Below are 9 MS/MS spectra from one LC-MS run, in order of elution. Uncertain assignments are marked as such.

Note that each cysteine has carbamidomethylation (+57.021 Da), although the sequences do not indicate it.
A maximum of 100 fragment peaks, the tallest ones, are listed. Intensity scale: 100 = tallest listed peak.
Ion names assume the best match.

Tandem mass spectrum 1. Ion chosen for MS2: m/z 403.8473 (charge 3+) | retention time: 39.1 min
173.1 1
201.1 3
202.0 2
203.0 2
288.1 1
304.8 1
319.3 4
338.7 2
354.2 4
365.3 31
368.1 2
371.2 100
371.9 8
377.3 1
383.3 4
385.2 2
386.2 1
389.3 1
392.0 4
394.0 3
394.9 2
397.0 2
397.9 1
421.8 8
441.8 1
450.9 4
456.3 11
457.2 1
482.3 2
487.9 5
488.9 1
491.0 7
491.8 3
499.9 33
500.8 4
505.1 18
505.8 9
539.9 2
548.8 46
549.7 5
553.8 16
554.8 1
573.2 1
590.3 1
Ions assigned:
| m/z | ion |
|---|---|
| 371.2 | precursor-H3PO4³⁺ |
| 548.8 | y9²⁺ |
| 499.9 | y9-H3PO4²⁺ |
| 365.3 | y6²⁺ |
| 505.1 | y8²⁺ |
| 456.3 | y8-H3PO4²⁺ |
| 421.8 | y7²⁺ |
| 383.3 | b4-H3PO4 |
| 319.3 | b5²⁺ |
| 201.1 | b2 |
| 368.1 | b3 |
Interpretation: LSS[Phospho]LRAS[Phospho]TSK - 0.40; LSS[Phospho]LRASTS[Phospho]K - 0.35; LSS[Phospho]LRAST[Phospho]SK - 0.20
The peaks do not settle the modification site.

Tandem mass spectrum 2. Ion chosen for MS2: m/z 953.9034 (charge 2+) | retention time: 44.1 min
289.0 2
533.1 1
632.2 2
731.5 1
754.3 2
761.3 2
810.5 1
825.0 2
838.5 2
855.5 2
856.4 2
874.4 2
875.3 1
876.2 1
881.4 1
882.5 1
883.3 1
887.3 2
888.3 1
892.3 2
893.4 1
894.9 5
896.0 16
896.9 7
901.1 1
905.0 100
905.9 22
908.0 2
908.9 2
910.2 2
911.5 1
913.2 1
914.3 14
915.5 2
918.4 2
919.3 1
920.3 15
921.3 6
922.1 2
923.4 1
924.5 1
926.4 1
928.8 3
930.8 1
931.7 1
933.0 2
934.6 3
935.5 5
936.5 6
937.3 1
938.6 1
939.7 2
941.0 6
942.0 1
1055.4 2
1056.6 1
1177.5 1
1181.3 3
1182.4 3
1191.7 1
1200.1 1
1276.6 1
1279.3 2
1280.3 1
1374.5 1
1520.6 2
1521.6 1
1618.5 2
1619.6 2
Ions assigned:
| m/z | ion |
|---|---|
| 905.0 | precursor-H3PO4²⁺ |
| 1181.3 | y10-H3PO4 |
| 1182.4 | y10-H3PO4 iso1 |
| 754.3 | b8-H3PO4 |
| 761.3 | y6 |
| 1055.4 | y8 |
| 632.2 | y5 |
| 1520.6 | b14-H3PO4 |
| 1276.6 | b12-H3PO4 |
| 1521.6 | b14-H3PO4 iso1 |
| 1177.5 | b11-H3PO4 |
Interpretation: AAQQTKGS[Phospho]YMEVEDNR - 0.90; AAQQT[Phospho]KGSYMEVEDNR - 0.10
The peaks do not settle the modification site.
Modified residues: phosphorylation on S8
Intensity explained: 41%
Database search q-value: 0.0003

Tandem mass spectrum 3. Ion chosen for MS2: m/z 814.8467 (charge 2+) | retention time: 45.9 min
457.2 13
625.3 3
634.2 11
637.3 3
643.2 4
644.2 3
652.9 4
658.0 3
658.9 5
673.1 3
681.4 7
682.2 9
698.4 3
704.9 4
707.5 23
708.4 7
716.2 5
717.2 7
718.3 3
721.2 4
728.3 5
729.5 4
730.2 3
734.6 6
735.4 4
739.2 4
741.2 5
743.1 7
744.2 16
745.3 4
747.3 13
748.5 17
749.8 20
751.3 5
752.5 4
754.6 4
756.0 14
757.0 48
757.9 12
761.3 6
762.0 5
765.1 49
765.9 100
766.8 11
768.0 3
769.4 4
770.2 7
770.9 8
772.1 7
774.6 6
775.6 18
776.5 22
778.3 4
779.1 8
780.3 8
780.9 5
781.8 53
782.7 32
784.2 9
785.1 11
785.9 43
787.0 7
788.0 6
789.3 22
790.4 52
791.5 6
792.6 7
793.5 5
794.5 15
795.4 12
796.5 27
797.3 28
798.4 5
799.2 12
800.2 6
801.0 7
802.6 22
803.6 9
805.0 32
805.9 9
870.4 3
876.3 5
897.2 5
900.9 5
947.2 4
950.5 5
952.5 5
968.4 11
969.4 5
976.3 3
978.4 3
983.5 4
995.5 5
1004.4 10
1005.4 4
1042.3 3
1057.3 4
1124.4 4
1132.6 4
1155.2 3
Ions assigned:
| m/z | ion |
|---|---|
| 765.9 | precursor-H3PO4²⁺ |
| 747.3 | y6 |
| 634.2 | y5 |
| 1004.4 | y9 |
| 682.2 | b6 |
| 784.2 | b8-H3PO4 |
| 995.5 | b9 |
| 1132.6 | y10 |
| 1005.4 | y9 iso1 |
| 978.4 | b9-NH3 |
| 625.3 | b5 |
Interpretation: S[Phospho]VTEQGAELSNEER - 0.80; SVT[Phospho]EQGAELSNEER - 0.10
The peaks do not settle the modification site.

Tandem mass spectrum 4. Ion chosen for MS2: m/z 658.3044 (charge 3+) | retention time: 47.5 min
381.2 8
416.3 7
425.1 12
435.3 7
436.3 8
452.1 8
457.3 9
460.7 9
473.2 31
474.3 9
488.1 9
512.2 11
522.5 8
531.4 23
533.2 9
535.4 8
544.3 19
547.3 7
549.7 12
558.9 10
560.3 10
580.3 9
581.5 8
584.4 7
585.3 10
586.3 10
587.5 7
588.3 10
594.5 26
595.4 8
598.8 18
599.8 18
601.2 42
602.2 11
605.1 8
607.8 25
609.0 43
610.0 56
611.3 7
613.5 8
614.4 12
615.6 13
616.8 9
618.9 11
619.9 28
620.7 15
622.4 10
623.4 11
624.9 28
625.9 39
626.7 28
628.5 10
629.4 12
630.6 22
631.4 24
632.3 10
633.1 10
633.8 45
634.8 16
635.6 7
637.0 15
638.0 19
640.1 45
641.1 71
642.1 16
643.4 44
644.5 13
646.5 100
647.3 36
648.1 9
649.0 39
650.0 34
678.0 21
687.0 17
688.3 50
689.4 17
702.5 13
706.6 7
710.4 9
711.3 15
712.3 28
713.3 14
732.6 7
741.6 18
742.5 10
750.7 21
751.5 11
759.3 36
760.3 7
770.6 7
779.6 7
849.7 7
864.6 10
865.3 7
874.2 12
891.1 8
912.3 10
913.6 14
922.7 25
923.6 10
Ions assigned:
| m/z | ion |
|---|---|
| 688.3 | y7 |
| 643.4 | b12²⁺ |
| 601.2 | y6 |
| 625.9 | precursor-H3PO4³⁺ |
| 759.3 | y8 |
| 473.2 | y4 |
| 712.3 | b6 |
| 607.8 | b11²⁺ |
| 631.4 | y13²⁺ |
| 531.4 | y11²⁺ |
| 544.3 | y5 |
| 689.4 | y7 iso1 |
| 713.3 | b6 iso1 |
| 602.2 | y6 iso1 |
| 558.9 | b11-H3PO4²⁺ |
| 912.3 | b8 |
| 474.3 | y4 iso1 |
| 435.3 | y9-H2O²⁺ |
| 416.3 | y3 |
Interpretation: SAKS[Phospho]EESLSSQASGAGLQR - 0.40; S[Phospho]AKSEESLSSQASGAGLQR - 0.35; SAKSEES[Phospho]LSSQASGAGLQR - 0.15
The peaks do not settle the modification site.

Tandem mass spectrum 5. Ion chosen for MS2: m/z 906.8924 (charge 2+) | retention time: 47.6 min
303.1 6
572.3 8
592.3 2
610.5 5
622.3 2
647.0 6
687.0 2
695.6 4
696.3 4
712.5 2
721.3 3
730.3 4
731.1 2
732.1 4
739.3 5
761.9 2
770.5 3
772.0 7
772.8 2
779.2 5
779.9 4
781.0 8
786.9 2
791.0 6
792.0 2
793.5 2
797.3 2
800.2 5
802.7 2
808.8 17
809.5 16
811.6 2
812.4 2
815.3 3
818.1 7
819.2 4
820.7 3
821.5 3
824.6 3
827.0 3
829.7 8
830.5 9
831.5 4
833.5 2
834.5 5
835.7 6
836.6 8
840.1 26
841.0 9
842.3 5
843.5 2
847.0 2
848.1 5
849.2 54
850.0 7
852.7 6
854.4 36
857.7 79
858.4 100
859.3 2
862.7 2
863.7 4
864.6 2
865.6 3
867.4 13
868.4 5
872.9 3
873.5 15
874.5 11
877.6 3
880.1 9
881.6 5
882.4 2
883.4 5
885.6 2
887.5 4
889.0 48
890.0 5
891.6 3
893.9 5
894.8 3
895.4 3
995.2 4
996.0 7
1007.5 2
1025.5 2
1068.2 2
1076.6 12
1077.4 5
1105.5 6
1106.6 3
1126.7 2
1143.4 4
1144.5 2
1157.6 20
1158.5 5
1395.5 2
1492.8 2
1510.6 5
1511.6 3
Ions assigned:
| m/z | ion |
|---|---|
| 857.7 | precursor-H3PO4²⁺ |
| 829.7 | y15-H3PO4²⁺ or y14²⁺ |
| 572.3 | y5 |
| 1105.5 | y9 |
| 303.1 | y2 |
| 1510.6 | b14 |
| 739.3 | y6 |
| 1143.4 | b11-H3PO4 |
| 721.3 | y6-H2O |
| 1106.6 | y9 iso1 |
| 1511.6 | b14 iso1 |
| 1007.5 | y9-H3PO4 |
| 1144.5 | b11-H3PO4 iso1 |
| 1395.5 | b13 |
Interpretation: GPTS[Phospho]PSTPRIS[Phospho]PGDQR - 0.90; GPTSPST[Phospho]PRIS[Phospho]PGDQR - 0.05
The peaks do not settle the modification site.
Modified residues: phosphorylation on S4 and phosphorylation on S11
Intensity explained: 17%

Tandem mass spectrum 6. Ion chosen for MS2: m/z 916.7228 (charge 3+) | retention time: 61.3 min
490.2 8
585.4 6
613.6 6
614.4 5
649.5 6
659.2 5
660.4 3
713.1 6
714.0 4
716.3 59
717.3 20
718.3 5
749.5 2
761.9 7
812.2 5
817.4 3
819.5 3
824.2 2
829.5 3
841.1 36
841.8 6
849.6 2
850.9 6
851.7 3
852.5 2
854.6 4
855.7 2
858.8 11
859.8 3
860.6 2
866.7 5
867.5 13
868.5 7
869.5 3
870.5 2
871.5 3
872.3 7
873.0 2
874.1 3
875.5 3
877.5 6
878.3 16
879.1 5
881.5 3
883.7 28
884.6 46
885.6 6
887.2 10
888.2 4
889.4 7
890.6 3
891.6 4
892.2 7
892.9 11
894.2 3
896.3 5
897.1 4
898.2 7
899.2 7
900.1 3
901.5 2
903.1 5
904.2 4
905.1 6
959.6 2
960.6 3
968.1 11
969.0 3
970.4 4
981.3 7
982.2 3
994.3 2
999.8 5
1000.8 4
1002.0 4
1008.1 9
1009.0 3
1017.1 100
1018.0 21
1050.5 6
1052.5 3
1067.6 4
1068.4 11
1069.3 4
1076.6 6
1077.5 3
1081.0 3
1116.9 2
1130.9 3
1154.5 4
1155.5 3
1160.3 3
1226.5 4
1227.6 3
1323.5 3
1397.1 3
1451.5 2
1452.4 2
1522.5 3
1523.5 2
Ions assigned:
| m/z | ion |
|---|---|
| 1017.1 | b20²⁺ |
| 716.3 | y6 |
| 841.1 | y16²⁺ |
| 717.3 | y6 iso1 |
| 968.1 | b20-H3PO4²⁺ |
| 1068.4 | b10 |
| 1008.1 | b20-H2O²⁺ |
| 490.2 | y4 |
| 981.3 | b9 |
| 970.4 | b10-H3PO4 |
| 1069.3 | b10 iso1 |
| 1226.5 | y11 |
| 982.2 | b9 iso1 |
| 829.5 | y7 |
| 1522.5 | b15 |
| 1227.6 | y11 iso1 |
| 1323.5 | b13 |
| 1452.4 | b14 iso1 |
| 1451.5 | b14 |
| 1523.5 | b15 iso1 |
Interpretation: DGEQS[Phospho]PSEASPSAQAGPENIPEPMSR - 0.90; DGEQSPS[Phospho]EASPSAQAGPENIPEPMSR - 0.05
The peaks do not settle the modification site.
Modified residues: phosphorylation on S5
Intensity explained: 40%

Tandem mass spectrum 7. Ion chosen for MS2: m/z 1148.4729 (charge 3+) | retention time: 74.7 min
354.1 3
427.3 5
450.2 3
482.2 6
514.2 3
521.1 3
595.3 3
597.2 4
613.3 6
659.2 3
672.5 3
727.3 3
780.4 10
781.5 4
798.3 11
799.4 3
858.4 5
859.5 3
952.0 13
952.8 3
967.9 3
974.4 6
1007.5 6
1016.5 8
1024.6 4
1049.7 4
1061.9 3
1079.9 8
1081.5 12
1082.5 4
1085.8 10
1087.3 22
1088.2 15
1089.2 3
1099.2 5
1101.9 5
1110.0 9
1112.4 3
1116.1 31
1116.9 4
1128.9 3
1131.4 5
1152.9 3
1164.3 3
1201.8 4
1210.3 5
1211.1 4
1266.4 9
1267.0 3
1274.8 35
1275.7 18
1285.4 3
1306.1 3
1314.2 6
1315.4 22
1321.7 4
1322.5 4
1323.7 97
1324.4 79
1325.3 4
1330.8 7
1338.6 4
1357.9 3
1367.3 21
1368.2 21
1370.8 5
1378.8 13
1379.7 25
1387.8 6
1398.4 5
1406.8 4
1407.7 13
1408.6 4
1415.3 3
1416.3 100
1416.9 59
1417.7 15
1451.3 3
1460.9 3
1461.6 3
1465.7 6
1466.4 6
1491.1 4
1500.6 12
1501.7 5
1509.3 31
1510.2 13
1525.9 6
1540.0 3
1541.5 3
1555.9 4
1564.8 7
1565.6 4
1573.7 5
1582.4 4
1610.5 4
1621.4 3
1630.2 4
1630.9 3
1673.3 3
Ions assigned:
| m/z | ion |
|---|---|
| 1416.3 | y25²⁺ |
| 1323.7 | y23²⁺ |
| 1416.9 | y26-H3PO4²⁺ |
| 1274.8 | y22²⁺ or y23-H3PO4²⁺ |
| 1509.3 | y27²⁺ |
| 1116.1 | precursor-H3PO4³⁺ |
| 1087.3 | y29³⁺ |
| 1367.3 | y25-H3PO4²⁺ |
| 1378.8 | y24-H2O²⁺ |
| 952.0 | y17²⁺ |
| 798.3 | b8 |
| 780.4 | b8-H2O |
| 1266.4 | y22-H2O²⁺ or y22-NH3²⁺ |
| 1016.5 | y18²⁺ |
| 613.3 | b6 |
| 1465.7 | y26²⁺ |
| 427.3 | b4 |
| 1573.7 | y28²⁺ |
| 858.4 | y7 |
| 1630.2 | y29²⁺ |
| 1338.6 | y24-H3PO4²⁺ |
| 1024.6 | b10 |
| 595.3 | b6-H2O |
| 672.5 | y6 |
| 514.2 | b5 |
| 799.4 | b8 iso1 |
Interpretation: IALESVGQPEEQMESGNCS[Phospho]GGDDDWTHLSSK - 0.50; IALESVGQPEEQMES[Phospho]GNCSGGDDDWTHLSSK - 0.40; IALESVGQPEEQMESGNCSGGDDDWTHLSS[Phospho]K - 0.05
The peaks do not settle the modification site.

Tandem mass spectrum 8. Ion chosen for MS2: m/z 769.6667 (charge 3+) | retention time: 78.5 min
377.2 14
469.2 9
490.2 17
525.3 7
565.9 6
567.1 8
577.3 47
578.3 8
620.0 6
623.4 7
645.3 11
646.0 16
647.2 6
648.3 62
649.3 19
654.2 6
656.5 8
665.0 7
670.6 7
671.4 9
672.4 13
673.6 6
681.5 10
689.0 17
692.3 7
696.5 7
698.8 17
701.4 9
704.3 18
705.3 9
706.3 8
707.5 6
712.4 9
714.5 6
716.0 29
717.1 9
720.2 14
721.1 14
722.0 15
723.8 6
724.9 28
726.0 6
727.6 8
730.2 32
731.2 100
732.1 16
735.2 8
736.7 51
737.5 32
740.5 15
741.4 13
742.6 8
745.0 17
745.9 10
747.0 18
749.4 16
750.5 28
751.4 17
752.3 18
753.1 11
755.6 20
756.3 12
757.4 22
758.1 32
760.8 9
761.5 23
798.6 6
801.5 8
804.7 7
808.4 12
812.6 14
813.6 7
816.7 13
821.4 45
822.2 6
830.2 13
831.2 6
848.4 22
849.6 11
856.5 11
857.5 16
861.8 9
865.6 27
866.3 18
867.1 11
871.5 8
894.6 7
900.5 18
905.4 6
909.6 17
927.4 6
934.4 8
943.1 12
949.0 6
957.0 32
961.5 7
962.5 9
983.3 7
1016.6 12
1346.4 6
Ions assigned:
| m/z | ion |
|---|---|
| 648.3 | y6 |
| 736.7 | precursor-H3PO4³⁺ |
| 577.3 | y5 |
| 821.4 | b16-H2O²⁺ |
| 730.2 | b14²⁺ |
| 957.0 | b19-H2O²⁺ |
| 724.9 | b15-H3PO4²⁺ |
| 865.6 | y17-H3PO4²⁺ or b17²⁺ |
| 761.5 | y7 |
| 848.4 | y8 |
| 649.3 | y6 iso1 |
| 909.6 | b18²⁺ |
| 490.2 | y4 |
| 377.2 | y3 |
| 1016.6 | b20²⁺ |
| 943.1 | y18²⁺ |
| 849.6 | y8 iso1 |
| 681.5 | b14-H3PO4²⁺ |
| 469.2 | b6-H3PO4 |
| 567.1 | b6 |
| 578.3 | y5 iso1 |
| 1346.4 | b13 |
| 905.4 | y17-H2O²⁺ |
| 565.9 | b11²⁺ |
Interpretation: GS[Phospho]PTGSS[Phospho]PNNASELSLASLTEK - 0.45; GSPTGSS[Phospho]PNNAS[Phospho]ELSLASLTEK - 0.20; GSPTGS[Phospho]S[Phospho]PNNASELSLASLTEK - 0.10; GS[Phospho]PTGSSPNNAS[Phospho]ELSLASLTEK - 0.10
The peaks do not settle the modification site.

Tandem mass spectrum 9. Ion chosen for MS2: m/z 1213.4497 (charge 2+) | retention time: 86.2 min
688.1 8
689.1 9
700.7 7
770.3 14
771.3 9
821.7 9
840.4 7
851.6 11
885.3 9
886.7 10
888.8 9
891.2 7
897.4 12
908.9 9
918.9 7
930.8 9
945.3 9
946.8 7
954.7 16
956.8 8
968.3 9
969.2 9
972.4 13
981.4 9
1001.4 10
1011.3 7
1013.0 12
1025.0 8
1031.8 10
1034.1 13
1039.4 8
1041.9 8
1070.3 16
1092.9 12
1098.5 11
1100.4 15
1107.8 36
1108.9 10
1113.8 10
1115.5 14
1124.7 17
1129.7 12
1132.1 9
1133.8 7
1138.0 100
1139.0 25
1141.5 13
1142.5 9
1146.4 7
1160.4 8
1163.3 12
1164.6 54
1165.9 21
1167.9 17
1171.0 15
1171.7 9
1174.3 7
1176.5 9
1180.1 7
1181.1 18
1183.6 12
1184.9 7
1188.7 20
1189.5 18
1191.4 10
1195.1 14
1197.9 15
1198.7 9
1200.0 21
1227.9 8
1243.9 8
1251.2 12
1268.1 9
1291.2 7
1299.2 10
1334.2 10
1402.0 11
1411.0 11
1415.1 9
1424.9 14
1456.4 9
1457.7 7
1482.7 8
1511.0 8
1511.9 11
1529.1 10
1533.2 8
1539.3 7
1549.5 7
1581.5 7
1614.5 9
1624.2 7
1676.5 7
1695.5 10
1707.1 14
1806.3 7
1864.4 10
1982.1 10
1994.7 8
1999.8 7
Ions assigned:
| m/z | ion |
|---|---|
| 1164.6 | precursor-H3PO4²⁺ |
| 770.3 | y6-H2O |
| 1013.0 | y16²⁺ |
| 1098.5 | b9 |
| 840.4 | b7 |
| 1457.7 | y11 |
Interpretation: [Acetyl]-MLDPS[Phospho]SSEEES[Phospho]DEILEEER - 0.35; [Acetyl]-MLDPSS[Phospho]SEEES[Phospho]DEILEEER - 0.30; [Acetyl]-MLDPSSS[Phospho]EEES[Phospho]DEILEEER - 0.25
The peaks do not settle the modification site.

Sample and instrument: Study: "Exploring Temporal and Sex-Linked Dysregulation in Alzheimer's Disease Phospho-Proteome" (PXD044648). Derived from Mus musculus. Global hippocampal phosphoproteome profiling of the 5XFAD familial Alzheimer's disease mouse model versus wild-type mice across three ages (three, six and nine months) with equal numbers of males and females. These runs belong to the nine-month time point. Experimental condition: material: hippocampus; time: 9 months of age; extract: TiO2-enriched phosphopeptides. Enzyme used for proteolysis: trypsin. The measurements used LTQ Orbitrap Elite as the mass spectrometer and CID for fragmentation. Low-resolution MS/MS; allow 0.5 m/z on fragment masses.